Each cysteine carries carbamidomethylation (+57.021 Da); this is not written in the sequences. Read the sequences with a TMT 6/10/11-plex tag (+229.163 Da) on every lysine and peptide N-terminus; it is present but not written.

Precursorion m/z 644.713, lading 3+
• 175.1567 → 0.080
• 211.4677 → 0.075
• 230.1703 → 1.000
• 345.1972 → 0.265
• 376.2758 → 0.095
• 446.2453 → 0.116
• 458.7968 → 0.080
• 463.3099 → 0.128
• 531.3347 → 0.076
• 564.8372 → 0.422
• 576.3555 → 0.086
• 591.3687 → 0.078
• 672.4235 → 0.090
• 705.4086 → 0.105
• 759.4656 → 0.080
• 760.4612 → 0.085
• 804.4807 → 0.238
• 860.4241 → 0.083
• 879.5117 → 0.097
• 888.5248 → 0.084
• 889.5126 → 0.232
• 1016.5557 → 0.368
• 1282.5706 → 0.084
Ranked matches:
#1 DTIKPDVNQSK 99%
Molecular formula: C76[13C]12H149N18[15N]3O26
Calculated monoisotopic mass: 1931.1296 Da
Backbone bonds with an ion: 8 of 10
From protein: Peroxiredoxin-1 isoform X1 (prdx1, A0AC58GT66)
Location: 182-192
Protein's organism: Danio rerio
Observed mass: 1931.117 Da
Order not fixed by the main ion series: I3-K4, P5-D6
Annotation:
cleaved tag 230.1703
b1 345.1972
y1 376.2758
b2 446.2453
b4++ 458.7968
y2 463.3099
a3 531.3347
b6++ 564.8372
y3 591.3687
y4 705.4086
y5 804.4807
y7 1016.5557

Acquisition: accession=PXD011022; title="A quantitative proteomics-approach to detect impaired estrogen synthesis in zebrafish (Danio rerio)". Material from Danio rerio was analysed. The protein sample was treated with trypsin for digestion. The peptides were measured on Q Exactive.